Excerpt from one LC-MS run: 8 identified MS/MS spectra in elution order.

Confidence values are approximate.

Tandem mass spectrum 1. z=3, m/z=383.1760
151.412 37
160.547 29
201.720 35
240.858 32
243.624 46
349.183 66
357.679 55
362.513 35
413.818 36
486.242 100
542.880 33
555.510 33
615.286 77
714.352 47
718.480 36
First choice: M[+15.9949]GSAAVEHSSR - 0.90
Modifications: oxidation on M1; Cleavages seen: 4 of 10; Precursor neutral mass: 1146.506 Da
Ion assignments: {"y4(2+)": 243.62, "y3": 349.18, "y6(2+)": 357.68, "y4": 486.24, "y5": 615.29, "y6": 714.35}

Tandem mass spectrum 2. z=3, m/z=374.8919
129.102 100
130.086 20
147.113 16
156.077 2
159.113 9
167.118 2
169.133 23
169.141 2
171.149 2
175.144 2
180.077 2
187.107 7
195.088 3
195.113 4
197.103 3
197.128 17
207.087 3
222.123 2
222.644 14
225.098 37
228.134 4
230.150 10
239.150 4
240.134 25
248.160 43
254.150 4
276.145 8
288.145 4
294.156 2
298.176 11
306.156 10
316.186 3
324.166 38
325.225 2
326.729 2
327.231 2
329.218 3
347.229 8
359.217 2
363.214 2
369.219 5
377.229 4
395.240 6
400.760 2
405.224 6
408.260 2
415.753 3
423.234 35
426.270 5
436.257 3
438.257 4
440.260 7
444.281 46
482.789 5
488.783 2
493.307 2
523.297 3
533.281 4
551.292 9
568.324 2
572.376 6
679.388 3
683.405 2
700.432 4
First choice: HSVVQKPVTK - 0.99
Modifications: none; Cleavages seen: 9 of 9; Precursor neutral mass: 1121.654 Da
Ion assignments: {"y1-18": 129.10, "y1-17": 130.09, "y1": 147.11, "int SV-28": 159.11, "int PV-28": 169.13, "int SV": 187.11, "a2": 197.10, "int PV": 197.13, "b2-18": 207.09, "y4(2+)": 222.64, "b2": 225.10, "int VQ": 228.13, "y2-18": 230.15, "y2": 248.16, "int PVT": 298.18, "b3-18": 306.16, "b3": 324.17, "int KPV": 325.23, "y3-18": 329.22, "y3": 347.23, "precursor-17(3+)": 369.22, "a4": 395.24, "b4-18": 405.22, "b4": 423.23, "y4-18": 426.27, "b8(2+)": 438.26, "y4": 444.28, "b9(2+)": 488.78, "y9(2+)": 493.31, "a5": 523.30, "b5-18": 533.28, "b5": 551.29, "y5": 572.38, "b6": 679.39, "y6-17": 683.41, "y6": 700.43}

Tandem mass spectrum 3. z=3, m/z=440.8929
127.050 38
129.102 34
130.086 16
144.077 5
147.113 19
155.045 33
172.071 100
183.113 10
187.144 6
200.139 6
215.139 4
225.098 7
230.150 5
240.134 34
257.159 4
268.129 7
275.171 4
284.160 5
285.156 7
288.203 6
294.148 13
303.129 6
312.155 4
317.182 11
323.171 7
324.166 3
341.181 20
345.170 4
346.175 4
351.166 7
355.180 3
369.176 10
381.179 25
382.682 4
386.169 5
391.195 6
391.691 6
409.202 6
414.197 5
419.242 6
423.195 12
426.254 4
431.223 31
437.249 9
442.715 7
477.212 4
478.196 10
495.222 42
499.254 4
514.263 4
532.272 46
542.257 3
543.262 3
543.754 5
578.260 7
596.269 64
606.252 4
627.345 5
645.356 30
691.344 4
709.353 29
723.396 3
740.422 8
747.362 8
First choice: HSVLHDQQTGAK - 0.90
Modifications: none; Cleavages seen: 8 of 11; Precursor neutral mass: 1319.657 Da
Ion assignments: {"y1-18": 129.10, "y1-17": 130.09, "y1": 147.11, "y2-18": 200.14, "b2": 225.10, "y3-18": 257.16, "y3": 275.17, "b3": 324.17, "b6(2+)": 345.17, "b7(2+)": 409.20, "b4-18": 419.24, "b4": 437.25, "y8(2+)": 442.72, "y9(2+)": 499.25, "b10-18(2+)": 543.26, "b10-17(2+)": 543.75, "y7": 747.36}
Likely co-fragmented peptide: GNLTNSM[+15.9949]K (2+), giving b2 172.07, b3 285.16, y2 294.15, y3 381.18, y4 495.22, y5 596.27, y6 709.35

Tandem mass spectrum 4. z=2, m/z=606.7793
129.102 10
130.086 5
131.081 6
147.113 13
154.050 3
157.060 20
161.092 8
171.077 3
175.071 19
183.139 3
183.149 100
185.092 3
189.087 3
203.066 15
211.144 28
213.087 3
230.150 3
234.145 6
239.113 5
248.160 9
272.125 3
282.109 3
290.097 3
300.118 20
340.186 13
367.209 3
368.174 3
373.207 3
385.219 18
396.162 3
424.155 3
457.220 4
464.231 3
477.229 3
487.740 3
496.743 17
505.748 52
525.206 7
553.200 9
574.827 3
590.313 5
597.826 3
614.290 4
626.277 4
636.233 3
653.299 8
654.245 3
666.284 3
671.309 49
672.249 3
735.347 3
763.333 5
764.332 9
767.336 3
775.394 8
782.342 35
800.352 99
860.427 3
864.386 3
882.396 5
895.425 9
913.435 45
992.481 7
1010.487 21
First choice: SDPIEGNDHTK - 0.99
Modifications: none; Cleavages seen: 8 of 10; Precursor neutral mass: 1211.544 Da
Ion assignments: {"y1-18": 129.10, "y1-17": 130.09, "y1": 147.11, "a2": 175.07, "int PI-28": 183.15, "int DP-28": 185.09, "b2": 203.07, "int PI": 211.14, "int DP": 213.09, "y2-18": 230.15, "int HT": 239.11, "y2": 248.16, "a3": 272.13, "b3-18": 282.11, "b3": 300.12, "int PIE": 340.19, "y3-18": 367.21, "y3": 385.22, "int GNDH": 424.16, "y8(2+)": 457.22, "y9-18(2+)": 496.74, "y9(2+)": 505.75, "b10-17(2+)": 525.21, "y5": 614.29, "int PIEGND": 626.28, "y6-18": 653.30, "y6": 671.31, "y7-18": 782.34, "y7": 800.35, "y8-18": 895.43, "y8": 913.44, "y9-18": 992.48, "y9": 1010.49}

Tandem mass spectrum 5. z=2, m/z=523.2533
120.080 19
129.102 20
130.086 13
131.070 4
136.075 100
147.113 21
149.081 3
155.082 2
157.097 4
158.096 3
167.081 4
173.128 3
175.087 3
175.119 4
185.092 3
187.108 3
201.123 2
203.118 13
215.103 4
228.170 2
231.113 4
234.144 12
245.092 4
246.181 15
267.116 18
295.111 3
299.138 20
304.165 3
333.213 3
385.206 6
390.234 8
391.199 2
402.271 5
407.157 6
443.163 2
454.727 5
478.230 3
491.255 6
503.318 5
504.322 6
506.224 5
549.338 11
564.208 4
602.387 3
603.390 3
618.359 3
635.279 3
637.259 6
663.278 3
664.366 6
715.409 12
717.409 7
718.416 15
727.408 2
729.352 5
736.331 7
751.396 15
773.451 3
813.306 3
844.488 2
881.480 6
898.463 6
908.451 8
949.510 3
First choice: M[+15.9949]FSDFGVVK - 0.99
Modifications: oxidation on M1; Cleavages seen: 7 of 8; Precursor neutral mass: 1044.492 Da
Ion assignments: {"F immonium": 120.08, "y1-18": 129.10, "y1-17": 130.09, "y1": 147.11, "y2-18": 228.17, "b2-64": 231.11, "y2": 246.18, "a2": 267.12, "b2": 295.11, "int FGV": 304.17, "y4": 402.27, "int SDFG": 407.16, "precursor-64(2+)": 491.26, "y5": 549.34, "b6-64": 637.26, "y6": 664.37, "b7-64": 736.33, "y7": 751.40, "y8": 898.46}
Likely co-fragmented peptide: YYDVLGVSK (2+), giving y2 234.14, y3 333.21, y4 390.23, y5 503.32, y6 602.39, y7 717.41

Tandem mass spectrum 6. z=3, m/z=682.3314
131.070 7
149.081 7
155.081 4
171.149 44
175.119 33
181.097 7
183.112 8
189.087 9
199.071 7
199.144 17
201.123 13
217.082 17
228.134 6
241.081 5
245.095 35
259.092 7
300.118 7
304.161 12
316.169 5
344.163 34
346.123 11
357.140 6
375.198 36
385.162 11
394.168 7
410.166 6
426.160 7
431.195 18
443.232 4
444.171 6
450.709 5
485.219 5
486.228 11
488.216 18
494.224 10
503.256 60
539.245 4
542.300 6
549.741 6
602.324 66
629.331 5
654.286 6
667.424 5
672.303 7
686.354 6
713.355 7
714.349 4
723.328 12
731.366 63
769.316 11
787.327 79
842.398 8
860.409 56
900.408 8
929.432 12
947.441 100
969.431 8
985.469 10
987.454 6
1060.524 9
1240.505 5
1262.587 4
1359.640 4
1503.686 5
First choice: VVPM[+15.9949]VSGPSDLSEEVQAER - 0.99
Modifications: oxidation on M4; Cleavages seen: 15 of 18; Precursor neutral mass: 2043.972 Da
Ion assignments: {"int GP": 155.08, "a2": 171.15, "y1": 175.12, "int LS-18": 183.11, "int SE-28": 189.09, "int SE-18": 199.07, "b2": 199.14, "int LS": 201.12, "int SE": 217.08, "int VQ": 228.13, "int EE-18": 241.08, "int PM[+15.9949]": 245.10, "int EE": 259.09, "int PSD": 300.12, "y2": 304.16, "int VPM[+15.9949]": 344.16, "int SEE": 346.12, "int GPSD": 357.14, "y3": 375.20, "int PM[+15.9949]VS": 431.20, "b4": 443.23, "y4-17": 486.23, "int PM[+15.9949]VSG": 488.22, "y4": 503.26, "b5": 542.30, "y5": 602.32, "b6": 629.33, "b7": 686.35, "y6-18": 713.36, "y6": 731.37, "y7-18": 842.40, "y7": 860.41, "y8-18": 929.43, "y8": 947.44, "b10": 985.47, "y9": 1060.52, "y11": 1262.59, "y12": 1359.64, "y14": 1503.69}

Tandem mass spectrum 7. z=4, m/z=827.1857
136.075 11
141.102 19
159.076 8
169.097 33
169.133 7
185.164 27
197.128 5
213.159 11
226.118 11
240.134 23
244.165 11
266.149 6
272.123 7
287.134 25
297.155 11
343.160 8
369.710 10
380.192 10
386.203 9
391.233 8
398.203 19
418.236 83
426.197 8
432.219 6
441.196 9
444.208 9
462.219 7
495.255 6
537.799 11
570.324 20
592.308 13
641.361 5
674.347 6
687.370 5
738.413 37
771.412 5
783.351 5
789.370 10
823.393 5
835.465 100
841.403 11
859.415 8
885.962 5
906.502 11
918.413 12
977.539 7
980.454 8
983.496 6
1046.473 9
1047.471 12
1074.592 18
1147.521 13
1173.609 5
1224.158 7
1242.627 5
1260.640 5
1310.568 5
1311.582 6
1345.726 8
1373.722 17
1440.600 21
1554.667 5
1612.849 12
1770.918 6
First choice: STTATPQATPPPVPSRPMVDSLPAAPPAPASAPK - 0.90
Modifications: none; Cleavages seen: 10 of 33; Precursor neutral mass: 3304.714 Da
Ion assignments: {"int PA-28": 141.10, "int AS": 159.08, "int PA": 169.10, "int PV-28": 169.13, "int PV": 197.13, "int PQ": 226.12, "int PAA": 240.13, "y2": 244.17, "int APP": 266.15, "b3-18": 272.12, "int PQA": 297.16, "b4-18": 343.16, "y8(2+)": 369.71, "int PPPV": 391.23, "int ATPQ": 398.20, "y9(2+)": 418.24, "b5-18": 444.21, "b5": 462.22, "int PQATP": 495.26, "y12(2+)": 537.80, "y6": 570.32, "int PQATPP": 592.31, "y7": 641.36, "y8": 738.41, "y9": 835.47, "b9-18": 841.40, "b9": 859.42, "y10": 906.50, "y11": 977.54, "y12": 1074.59, "y25(2+)": 1224.16}

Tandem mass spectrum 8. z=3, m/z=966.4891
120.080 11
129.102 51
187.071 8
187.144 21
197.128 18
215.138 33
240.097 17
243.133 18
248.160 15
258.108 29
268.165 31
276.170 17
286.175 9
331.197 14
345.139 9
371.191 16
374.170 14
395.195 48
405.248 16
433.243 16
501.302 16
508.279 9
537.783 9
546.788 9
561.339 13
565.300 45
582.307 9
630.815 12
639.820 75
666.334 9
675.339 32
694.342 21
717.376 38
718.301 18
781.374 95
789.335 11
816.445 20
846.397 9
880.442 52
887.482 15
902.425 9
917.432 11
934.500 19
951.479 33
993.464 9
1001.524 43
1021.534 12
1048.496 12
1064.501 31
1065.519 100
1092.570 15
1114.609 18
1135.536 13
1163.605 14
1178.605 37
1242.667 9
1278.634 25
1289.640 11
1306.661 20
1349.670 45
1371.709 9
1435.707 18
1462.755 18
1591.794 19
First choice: LTAFKPFESAADALEQINAVSEGIM[+15.9949]TK - 0.99
Modifications: oxidation on M25; Cleavages seen: 22 of 26; Precursor neutral mass: 2896.445 Da
Ion assignments: {"F immonium": 120.08, "y1-18": 129.10, "int AD": 187.07, "a2": 187.14, "b2-18": 197.13, "b2": 215.14, "int EQ-18": 240.10, "int LE": 243.13, "y2": 248.16, "int EQ": 258.11, "b3-18": 268.17, "int FK": 276.17, "b3": 286.18, "y3-64": 331.20, "int SAAD": 345.14, "int LEQ": 371.19, "int PFE": 374.17, "y3": 395.20, "a4": 405.25, "b4": 433.24, "y5-64": 501.30, "y4": 508.28, "b10-18(2+)": 537.78, "b10(2+)": 546.79, "b5": 561.34, "y5": 565.30, "b11(2+)": 582.31, "b12-18(2+)": 630.82, "b12(2+)": 639.82, "b13-18(2+)": 666.33, "b13(2+)": 675.34, "y6": 694.34, "y7-64": 717.38, "y7": 781.37, "y8-64": 816.45, "y8": 880.44, "y9-64": 887.48, "b8": 934.50, "y9": 951.48, "y10-64": 1001.52, "b9": 1021.53, "y10-17": 1048.50, "y10": 1065.52, "b10": 1092.57, "y11-64": 1114.61, "b11": 1163.61, "y11": 1178.61, "y12-64": 1242.67, "b12": 1278.63, "y12-17": 1289.64, "y12": 1306.66, "b13": 1349.67, "y13-64": 1371.71, "y13": 1435.71, "b14": 1462.76, "b15": 1591.79}

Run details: The sample is from Marchantia polymorpha. Proteins were subjected to digestion with trypsin. Mass spectrometer Orbitrap Exploris 480, fragmentation HCD.